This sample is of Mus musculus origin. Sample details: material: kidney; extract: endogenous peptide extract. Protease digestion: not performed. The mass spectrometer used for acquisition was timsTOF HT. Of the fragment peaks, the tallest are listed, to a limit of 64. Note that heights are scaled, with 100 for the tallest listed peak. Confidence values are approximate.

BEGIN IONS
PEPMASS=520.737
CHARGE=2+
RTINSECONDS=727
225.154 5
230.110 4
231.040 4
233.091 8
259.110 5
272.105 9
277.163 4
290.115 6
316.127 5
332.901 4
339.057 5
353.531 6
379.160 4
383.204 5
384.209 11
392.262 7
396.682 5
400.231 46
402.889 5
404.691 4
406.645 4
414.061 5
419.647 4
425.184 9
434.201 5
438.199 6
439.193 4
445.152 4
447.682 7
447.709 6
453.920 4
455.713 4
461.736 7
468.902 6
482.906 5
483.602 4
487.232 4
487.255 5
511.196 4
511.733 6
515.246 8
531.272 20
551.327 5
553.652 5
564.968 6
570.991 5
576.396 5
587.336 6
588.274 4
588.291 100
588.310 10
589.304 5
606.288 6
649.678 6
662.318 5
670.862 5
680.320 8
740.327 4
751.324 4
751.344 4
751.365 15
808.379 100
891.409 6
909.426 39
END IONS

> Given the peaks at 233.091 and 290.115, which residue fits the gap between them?
Between the peaks lies a gap of 57.024, matching glycine (G), for which the residue mass is 57.021.

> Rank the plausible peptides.
MTGYGMPRQ
Conf.: high

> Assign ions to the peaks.
mz,ion
588.291,y5+
808.379,y7+
400.231,y3+
909.426,y8+
531.272,y4+
751.365,y6+
272.105,b3-H2O+
233.091,b2+
290.115,b3+
447.709,b8++
511.733,prec-H2O++
891.409,y8-H2O+
383.204,y3-NH3+
379.160,int. TGYG
404.691,y7++
439.193,b8-NH3++

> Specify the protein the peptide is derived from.
Transgelin-2 (Tagln2, Q9WVA4), residues 189 to 197; it is shared, with other genes numbering 1.

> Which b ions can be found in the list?
b2, b3 and b8.

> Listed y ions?
y3, y4, y5, y6, y7 and y8.